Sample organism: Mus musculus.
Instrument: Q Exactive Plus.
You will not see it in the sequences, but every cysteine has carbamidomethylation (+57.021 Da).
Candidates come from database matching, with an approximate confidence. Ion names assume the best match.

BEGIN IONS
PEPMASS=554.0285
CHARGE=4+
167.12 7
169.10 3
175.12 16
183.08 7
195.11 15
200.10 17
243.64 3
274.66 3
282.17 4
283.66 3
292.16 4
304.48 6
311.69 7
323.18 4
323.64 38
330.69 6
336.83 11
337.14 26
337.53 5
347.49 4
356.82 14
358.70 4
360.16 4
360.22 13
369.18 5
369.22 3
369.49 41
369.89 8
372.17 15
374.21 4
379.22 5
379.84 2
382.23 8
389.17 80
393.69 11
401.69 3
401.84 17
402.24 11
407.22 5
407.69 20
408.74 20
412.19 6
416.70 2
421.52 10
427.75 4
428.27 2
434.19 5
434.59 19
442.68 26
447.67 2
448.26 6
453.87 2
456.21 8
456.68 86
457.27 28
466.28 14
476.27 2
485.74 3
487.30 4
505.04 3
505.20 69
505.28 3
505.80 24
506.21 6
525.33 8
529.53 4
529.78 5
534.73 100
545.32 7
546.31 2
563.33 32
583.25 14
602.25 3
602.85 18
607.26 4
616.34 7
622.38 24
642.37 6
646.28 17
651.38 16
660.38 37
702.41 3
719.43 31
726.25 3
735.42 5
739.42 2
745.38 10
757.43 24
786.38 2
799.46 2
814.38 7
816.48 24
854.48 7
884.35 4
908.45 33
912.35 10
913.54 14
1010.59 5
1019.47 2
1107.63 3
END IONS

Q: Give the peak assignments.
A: 167.12 is internal PP-CO | 169.10 is internal PA | 175.12 is y1 | 195.11 is internal PP | 292.16 is internal PPP | 311.69 is y5(2+) | 323.64 is b5-H3PO4(2+) | 337.14 is b8(3+) | 337.53 is y9(3+) | 360.22 is y6(2+) | 369.49 is b9(3+) | 369.89 is y10(3+) | 372.17 is b6-H3PO4(2+) | 382.23 is b3-H3PO4 | 401.84 is b10(3+) | 402.24 is y11(3+) | 407.69 is b7-H3PO4(2+) | 408.74 is y7(2+) | 428.27 is y3 | 434.19 is b11(3+) | 434.59 is y12(3+) | 447.67 is b7-H2O(2+) | 448.26 is internal PPPR | 456.21 is b8-H3PO4(2+) | 456.68 is b7(2+) | 457.27 is y8(2+) | 505.20 is b8(2+) | 505.80 is y9(2+) | 525.33 is y4 | 529.53 is precursor-H3PO4(4+) | 529.78 is precursor-H3PO4(4+) 13C | 545.32 is internal PPPPR | 602.25 is b10(2+) | 602.85 is y11(2+) | 622.38 is y5 | 642.37 is internal PPPPPR | 646.28 is b5-H3PO4 | 651.38 is y12(2+) | 702.41 is y6-NH3 | 719.43 is y6 | 726.25 is b5-H2O | 735.42 is y14(2+) | 799.46 is y7-NH3 | 814.38 is b7-H3PO4 | 816.48 is y7 | 884.35 is a7 | 912.35 is b7 | 913.54 is y8 | 1010.59 is y9 | 1107.63 is y10

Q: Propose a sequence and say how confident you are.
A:
- RRS(ph)PS(ph)PAPPPPPPPPPPRR (confident, 99%)

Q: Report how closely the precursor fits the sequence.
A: Calculated m/z: 554.0278; error: +1.3 ppm.